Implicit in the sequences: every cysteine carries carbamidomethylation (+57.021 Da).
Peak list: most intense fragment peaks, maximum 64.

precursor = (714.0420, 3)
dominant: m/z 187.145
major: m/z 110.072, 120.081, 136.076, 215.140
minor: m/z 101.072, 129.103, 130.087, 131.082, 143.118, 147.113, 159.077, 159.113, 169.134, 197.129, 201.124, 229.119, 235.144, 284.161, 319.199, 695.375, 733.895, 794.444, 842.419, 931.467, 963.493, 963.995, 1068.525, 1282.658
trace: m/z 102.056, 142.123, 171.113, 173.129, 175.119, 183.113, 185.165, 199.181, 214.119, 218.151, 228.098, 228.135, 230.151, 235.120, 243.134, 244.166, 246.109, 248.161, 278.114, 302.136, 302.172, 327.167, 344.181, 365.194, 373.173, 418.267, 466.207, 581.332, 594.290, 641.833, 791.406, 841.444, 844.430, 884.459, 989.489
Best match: TLSASVDAITIHSHLW(diox)QTK (85%)
PTMs: dioxidation on W16 | Calculated monoisotopic mass: 2139.0960 Da | Mass error: +3.8 ppm | Intensity explained: 63% | Cleavages seen: 12 of 18 | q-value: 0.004 | Protein match: Calmodulin-regulated spectrin-associated protein 2 (CAMSAP2, Q08AD1) | Protein's organism: Homo sapiens
Ion assignments: 101.07 -> imm(Q), 110.07 -> imm(H), 129.10 -> y1-H2O+, 130.09 -> y1-NH3+, 131.08 -> internal SA-CO, 147.11 -> y1+, 159.08 -> internal SA, 173.13 -> internal LS-CO, 183.11 -> internal LS-H2O, 187.15 -> a2+, 197.13 -> b2-H2O+, 201.12 -> internal LS, 215.14 -> b2+, 228.10 -> internal SAS-H2O, 230.15 -> y2-H2O+, 246.11 -> internal SAS, 248.16 -> y2+, 284.16 -> b3-H2O+, 302.14 -> internal SVD, 302.17 -> b3+, 373.17 -> internal ASVD, 594.29 -> y4+, 641.83 -> y10++, 733.90 -> y12++, 791.41 -> y13++, 844.43 -> y6+, 884.46 -> y15++, 931.47 -> y7+, 963.49 -> y17++, 964.00 -> y17++ isotope, 1068.53 -> y8+, 1282.66 -> y10+

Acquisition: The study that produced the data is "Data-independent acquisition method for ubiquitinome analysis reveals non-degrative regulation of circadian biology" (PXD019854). Source species: Homo sapiens. Sample details: strain: U2OS; material: cells; treatment: MG132 (proteasome inhibitor); dose: 10 µM; time: 4 h; medium: DMEM with 10% fetal bovine serum; extract: diGly (K-ε-GG) antibody enrichment; fraction: pool P1. Peptides were generated by digestion with trypsin. Spectra were recorded on Q Exactive using HCD fragmentation.